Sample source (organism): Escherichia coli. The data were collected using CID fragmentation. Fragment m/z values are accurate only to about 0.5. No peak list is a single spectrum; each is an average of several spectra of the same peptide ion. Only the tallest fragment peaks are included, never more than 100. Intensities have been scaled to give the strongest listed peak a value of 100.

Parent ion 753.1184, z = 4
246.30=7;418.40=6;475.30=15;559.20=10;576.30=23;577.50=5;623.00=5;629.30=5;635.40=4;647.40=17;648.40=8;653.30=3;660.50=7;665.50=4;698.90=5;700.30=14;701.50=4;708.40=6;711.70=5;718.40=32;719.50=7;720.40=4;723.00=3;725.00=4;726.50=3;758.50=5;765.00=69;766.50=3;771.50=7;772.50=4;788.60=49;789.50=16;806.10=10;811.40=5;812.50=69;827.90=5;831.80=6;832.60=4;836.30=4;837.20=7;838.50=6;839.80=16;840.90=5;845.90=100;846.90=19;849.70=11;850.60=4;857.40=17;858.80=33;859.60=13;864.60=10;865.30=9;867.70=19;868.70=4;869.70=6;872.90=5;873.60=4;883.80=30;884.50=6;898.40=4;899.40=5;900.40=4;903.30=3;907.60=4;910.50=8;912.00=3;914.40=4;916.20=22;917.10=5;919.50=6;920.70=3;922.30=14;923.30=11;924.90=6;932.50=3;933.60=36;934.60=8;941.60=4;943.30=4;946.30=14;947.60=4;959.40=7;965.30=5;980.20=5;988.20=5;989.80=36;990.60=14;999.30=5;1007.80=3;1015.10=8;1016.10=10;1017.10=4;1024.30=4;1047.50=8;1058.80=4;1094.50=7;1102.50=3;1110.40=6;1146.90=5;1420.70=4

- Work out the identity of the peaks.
  246.30 -> y2; 475.30 -> y5; 576.30 -> y6; 647.40 -> y7; 718.40 -> y8; 857.40 -> y17++; 883.80 -> b16++; 933.60 -> b17++; 989.80 -> b18++; 700.30 -> y8-H2O or b13++; 648.40 -> y7 iso1; 719.50 -> y8 iso1

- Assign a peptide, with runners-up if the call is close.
    VM(ox)QALPDVEQAVTHAC(cam)VINQAAATGGDAR, 99%